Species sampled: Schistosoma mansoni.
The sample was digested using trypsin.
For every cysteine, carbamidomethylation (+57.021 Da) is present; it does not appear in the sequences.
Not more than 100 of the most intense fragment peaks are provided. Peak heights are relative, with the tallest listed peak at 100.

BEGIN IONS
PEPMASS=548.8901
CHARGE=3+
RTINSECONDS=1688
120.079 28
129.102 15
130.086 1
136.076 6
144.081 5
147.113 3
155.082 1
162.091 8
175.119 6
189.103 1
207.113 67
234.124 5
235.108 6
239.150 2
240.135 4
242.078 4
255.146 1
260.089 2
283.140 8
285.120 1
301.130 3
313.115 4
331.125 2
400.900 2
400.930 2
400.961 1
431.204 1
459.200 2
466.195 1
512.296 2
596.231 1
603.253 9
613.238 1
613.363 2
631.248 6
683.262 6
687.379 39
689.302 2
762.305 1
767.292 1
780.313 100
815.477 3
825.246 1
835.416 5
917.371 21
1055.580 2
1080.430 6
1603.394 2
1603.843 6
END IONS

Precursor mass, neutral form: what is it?
With 1.00728 as the proton mass, (m/z − 1.00728) × 3 = 1643.648 Da.

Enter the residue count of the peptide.
The peptide has 14 residues.

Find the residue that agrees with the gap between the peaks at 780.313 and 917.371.
The gap amounts to 137.058; the matching residue is histidine (H) at residue mass 137.059.

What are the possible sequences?
SFGDSAYHPSCTCR
Chance of being right: 99%

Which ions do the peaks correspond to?
y6 = 780.313, a2 = 207.113, F immonium = 120.079, y7 = 917.371, y8 = 1080.430, b2 = 235.108, y1 = 175.119, Y immonium = 136.076, y5 = 683.262, internal-GDS-H2O = 242.078, internal-YH = 301.130, internal-SAYH = 459.200, internal-GDS = 260.089, internal-GDSA = 331.125, y6-H2O = 762.305, y4 = 596.231

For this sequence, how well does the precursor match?
The calculated m/z equals 548.8892; accordingly, the error equals +1.7 ppm.

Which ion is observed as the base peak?
m/z 780.313 is labelled y6, which refers to the last 6 residues (PSCTCR), charge 1+.

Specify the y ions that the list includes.
y1, y4, y5, y6, y7 and y8.

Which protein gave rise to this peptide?
Choline dehydrogenase (A0A5K4F0H9), residues 525 to 538.